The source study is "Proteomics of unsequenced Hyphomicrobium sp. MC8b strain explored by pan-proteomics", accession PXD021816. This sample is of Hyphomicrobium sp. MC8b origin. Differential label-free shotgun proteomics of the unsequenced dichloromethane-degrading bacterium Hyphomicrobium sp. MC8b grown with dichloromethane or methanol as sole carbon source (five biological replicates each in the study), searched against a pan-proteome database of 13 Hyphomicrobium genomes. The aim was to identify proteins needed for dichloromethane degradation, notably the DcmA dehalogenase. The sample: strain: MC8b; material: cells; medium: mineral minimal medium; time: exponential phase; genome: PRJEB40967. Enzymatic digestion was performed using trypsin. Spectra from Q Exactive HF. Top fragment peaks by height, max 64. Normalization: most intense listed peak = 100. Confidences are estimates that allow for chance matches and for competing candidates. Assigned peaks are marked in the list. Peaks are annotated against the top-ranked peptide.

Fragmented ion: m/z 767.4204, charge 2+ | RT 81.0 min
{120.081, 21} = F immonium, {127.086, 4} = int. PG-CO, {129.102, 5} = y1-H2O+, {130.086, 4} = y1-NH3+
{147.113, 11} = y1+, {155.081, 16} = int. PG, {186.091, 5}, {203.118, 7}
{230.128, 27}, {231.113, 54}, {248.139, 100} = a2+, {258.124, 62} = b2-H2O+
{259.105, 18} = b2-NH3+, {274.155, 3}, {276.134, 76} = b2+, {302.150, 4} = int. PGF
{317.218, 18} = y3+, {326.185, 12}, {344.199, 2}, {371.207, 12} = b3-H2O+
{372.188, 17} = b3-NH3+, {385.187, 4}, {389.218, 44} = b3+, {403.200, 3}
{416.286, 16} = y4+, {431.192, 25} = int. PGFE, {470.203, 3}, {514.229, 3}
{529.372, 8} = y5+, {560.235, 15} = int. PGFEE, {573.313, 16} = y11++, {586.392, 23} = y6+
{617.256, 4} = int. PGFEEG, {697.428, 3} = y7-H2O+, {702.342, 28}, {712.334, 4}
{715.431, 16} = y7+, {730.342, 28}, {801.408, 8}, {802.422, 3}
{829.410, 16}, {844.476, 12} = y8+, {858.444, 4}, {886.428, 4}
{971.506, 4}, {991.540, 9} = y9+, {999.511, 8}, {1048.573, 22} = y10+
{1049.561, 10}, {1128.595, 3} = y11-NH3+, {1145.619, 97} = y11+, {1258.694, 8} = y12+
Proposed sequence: QFIPGFEEGLVGLK (prob. 99%)
Mods: none
Elemental formula: C73H112N16O20
Calculated monoisotopic mass: 1532.8239 Da
Precursor mass error: +1.5 ppm
Intensity explained: 74%
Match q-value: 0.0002
Source protein: Trigger factor (tig, A0A1I7NGF0)
Location: 203-216